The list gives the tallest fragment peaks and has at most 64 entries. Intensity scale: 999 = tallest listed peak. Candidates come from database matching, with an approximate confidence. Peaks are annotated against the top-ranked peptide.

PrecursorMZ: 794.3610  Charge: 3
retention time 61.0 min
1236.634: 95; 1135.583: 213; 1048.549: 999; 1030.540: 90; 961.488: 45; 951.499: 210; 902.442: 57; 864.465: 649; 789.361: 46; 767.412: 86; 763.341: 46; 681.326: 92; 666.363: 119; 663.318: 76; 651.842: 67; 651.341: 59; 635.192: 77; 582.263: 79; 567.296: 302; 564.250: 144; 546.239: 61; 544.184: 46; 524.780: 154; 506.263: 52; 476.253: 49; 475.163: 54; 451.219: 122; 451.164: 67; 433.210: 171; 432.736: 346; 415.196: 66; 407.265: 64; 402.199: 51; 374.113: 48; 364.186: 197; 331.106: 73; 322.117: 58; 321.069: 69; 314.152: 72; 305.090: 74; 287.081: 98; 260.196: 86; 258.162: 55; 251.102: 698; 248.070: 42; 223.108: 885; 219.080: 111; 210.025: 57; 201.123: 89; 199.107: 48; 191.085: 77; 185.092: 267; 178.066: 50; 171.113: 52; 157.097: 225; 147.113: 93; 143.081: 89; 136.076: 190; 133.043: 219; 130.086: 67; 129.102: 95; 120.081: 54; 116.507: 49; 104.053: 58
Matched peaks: 147.113 -> y1, 260.196 -> y2, 407.265 -> y3, 567.296 -> y4, 666.363 -> y5, 767.412 -> y6, 864.465 -> y7, 432.736 -> y7++, 951.499 -> y8, 476.253 -> y8++, 1048.549 -> y9, 524.780 -> y9++, 1135.583 -> y10, 1236.634 -> y11, 251.102 -> b2, 364.186 -> b3, 451.219 -> b4, 582.263 -> b5, 681.326 -> b6, 129.102 -> y1-H2O, 130.086 -> y1-NH3, 1030.540 -> y9-H2O, 433.210 -> b4-H2O, 564.250 -> b5-H2O, 663.318 -> b6-H2O, 223.108 -> a2, 157.097 -> internal VG, 171.113 -> internal PT-CO, 185.092 -> internal SP, 191.085 -> internal SM-CO, 199.107 -> internal PT, 201.123 -> internal LS, 219.080 -> internal SM, 248.070 -> internal SC[Carbamidomethyl], 287.081 -> internal GSC[Carbamidomethyl]-H2O, 305.090 -> internal GSC[Carbamidomethyl], 321.069 -> internal C[Carbamidomethyl]C[Carbamidomethyl], 104.053 -> immonium M, 120.081 -> immonium F, 133.043 -> immonium C(cam), 136.076 -> immonium Y
Candidate: SYLSMVGSC[Carbamidomethyl]C[Carbamidomethyl]TSPSPTVC[Carbamidomethyl]FLK (confidence 99%)
PTMs: carbamidomethylation on C9, carbamidomethylation on C10 and carbamidomethylation on C18; Monoisotopic mass: 2380.0571 Da; Backbone bonds with an ion: 16 of 20; Organism: Felis catus; Measured neutral mass: 2380.061 Da; Residues whose order the peaks leave open: S1-Y2, G7-C10

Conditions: Species sampled: Felis catus. The sample: strain: domestic short hair; material: kidney; health: AA amyloidosis with renal failure; setting: animal shelter. Proteins were cut into peptides with trypsin. The spectra come from Q Exactive, and fragmentation was by HCD.